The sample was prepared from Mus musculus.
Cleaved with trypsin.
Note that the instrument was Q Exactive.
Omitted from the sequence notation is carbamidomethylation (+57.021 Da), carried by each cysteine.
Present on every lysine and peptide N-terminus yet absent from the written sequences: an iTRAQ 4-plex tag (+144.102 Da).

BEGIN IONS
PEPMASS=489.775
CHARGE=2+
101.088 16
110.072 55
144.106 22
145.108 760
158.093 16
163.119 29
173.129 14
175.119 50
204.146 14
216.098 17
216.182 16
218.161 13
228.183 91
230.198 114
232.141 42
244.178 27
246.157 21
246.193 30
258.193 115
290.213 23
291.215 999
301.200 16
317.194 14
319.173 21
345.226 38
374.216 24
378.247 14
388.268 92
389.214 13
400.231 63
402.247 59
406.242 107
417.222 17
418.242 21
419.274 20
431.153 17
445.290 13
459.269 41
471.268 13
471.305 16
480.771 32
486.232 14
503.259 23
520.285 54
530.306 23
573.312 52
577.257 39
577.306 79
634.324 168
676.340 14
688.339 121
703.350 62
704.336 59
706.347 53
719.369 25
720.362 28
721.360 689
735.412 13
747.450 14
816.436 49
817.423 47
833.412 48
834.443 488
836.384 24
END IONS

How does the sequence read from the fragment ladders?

With m/z 489.775 and charge 2+, the precursor has a neutral mass of 977.535 Da.

y ions in order from the C-terminus, measured from water plus a proton (19.018):
y1 291.215: +272.197 = K(+144.10)
y2 406.242: +115.027 = D
y3 520.285: +114.043 = N
y4 577.306: +57.021 = G
y5 634.324: +57.018 = G
y6 721.360: +87.036 = S
From: last y ion; to: whole peptide (MH+); difference: 257.18 = L/I with the terminal +144.10

With a proton (1.007) as the starting point, the b ladder from the N-terminus reads:
b1 258.193: +257.186 = L/I with the terminal +144.10
b2 345.226: +87.033 = S
b3 402.247: +57.021 = G
b4 459.269: +57.022 = G
b5 573.312: +114.043 = N
b6 688.339: +115.027 = D
Gap between the last b ion and the whole peptide (MH+, less water): 272.19 = K(+144.10)

We match the spectrum to ISGGNDK, calculated mass 977.539 Da. The ladders do not distinguish L from I.

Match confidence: 99%
Marked peaks: 291.215 (y(1)); 406.242 (y(2)); 520.285 (y(3)); 577.306 (y(4)); 634.324 (y(5)); 721.360 (y(6)); 258.193 (b(1)); 345.226 (b(2)); 402.247 (b(3)); 459.269 (b(4)); 573.312 (b(5)); 688.339 (b(6)); 389.214 (y(2)-NH3); 503.259 (y(3)-NH3); 703.350 (y(6)-H2O); 704.336 (y(6)-NH3); 230.198 (a(1)); 480.771 (prec-H2O++); 145.108 (tag ion)